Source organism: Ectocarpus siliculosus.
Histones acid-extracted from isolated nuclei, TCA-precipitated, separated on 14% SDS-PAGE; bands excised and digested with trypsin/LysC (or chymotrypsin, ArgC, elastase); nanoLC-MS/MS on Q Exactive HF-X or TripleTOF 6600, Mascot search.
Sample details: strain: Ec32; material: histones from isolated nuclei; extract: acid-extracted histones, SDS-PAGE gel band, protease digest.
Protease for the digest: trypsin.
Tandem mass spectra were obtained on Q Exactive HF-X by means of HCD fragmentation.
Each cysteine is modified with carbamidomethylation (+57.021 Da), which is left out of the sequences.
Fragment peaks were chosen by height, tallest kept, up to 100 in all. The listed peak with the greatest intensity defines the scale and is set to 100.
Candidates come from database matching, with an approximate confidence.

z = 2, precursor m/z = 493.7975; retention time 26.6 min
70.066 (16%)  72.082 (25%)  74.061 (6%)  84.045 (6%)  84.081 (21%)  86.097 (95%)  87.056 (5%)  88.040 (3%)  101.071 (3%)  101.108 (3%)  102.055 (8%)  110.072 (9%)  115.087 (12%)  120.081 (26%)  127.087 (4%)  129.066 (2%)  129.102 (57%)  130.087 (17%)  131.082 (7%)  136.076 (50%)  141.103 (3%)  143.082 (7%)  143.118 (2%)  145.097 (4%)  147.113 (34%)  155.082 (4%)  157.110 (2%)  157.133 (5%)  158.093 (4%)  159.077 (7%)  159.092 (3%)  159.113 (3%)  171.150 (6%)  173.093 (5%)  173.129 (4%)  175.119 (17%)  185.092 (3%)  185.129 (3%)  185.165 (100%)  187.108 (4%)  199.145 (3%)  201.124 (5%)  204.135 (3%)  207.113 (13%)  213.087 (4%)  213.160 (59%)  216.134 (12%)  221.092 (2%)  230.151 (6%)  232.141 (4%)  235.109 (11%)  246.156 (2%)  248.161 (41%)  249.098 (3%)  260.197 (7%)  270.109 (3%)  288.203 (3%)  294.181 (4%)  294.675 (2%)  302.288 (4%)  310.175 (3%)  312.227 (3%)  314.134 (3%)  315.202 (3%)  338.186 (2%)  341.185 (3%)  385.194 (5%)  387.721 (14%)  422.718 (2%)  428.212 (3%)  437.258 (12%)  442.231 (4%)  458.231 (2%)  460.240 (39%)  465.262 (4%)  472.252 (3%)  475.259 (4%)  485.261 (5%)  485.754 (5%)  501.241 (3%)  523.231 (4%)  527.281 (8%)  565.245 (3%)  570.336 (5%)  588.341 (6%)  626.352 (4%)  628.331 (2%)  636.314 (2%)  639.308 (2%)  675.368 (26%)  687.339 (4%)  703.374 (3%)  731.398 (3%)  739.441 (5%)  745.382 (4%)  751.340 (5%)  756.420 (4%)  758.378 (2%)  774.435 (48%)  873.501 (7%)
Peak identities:
70.07 → P immonium
72.08 → V immonium
74.06 → T immonium
84.08 → K-NH3 immonium
86.10 → L/I immonium
88.04 → D immonium
101.11 → K immonium
129.10 → y1-H2O
130.09 → y1-NH3
147.11 → y1
159.11 → int VS-CO
171.15 → int VV-CO
185.09 → int PD-CO
185.17 → a2
187.11 → int VS
199.15 → int VV
213.09 → int PD
213.16 → b2
216.13 → int SK
230.15 → y2-H2O
248.16 → y2
294.68 → y5++
312.23 → b3
314.13 → int PDT
315.20 → int VSK
338.19 → y6++
341.19 → int KPD
387.72 → y7++
428.21 → int SKPD
437.26 → y8++
442.23 → y4-H2O
460.24 → y4
570.34 → y5-H2O
588.34 → y5
675.37 → y6
739.44 → b7
756.42 → y7-H2O
774.44 → y7
873.50 → y8
Best hit: IVVSKPDTK, 99%
Modifications: none | Chemical formula: C44H79N11O14 | Theoretical neutral mass: 985.5808 Da | Precursor mass error: -0.4 ppm | Cleavages seen: 7 of 8 | Protein match: Large ribosomal subunit protein bL35c (rpl35, D1J760) | Position in protein: 48-56 | Taxon: Ectocarpus siliculosus | Neutral mass: 985.580 Da | Cleavage: one end was not made by the enzyme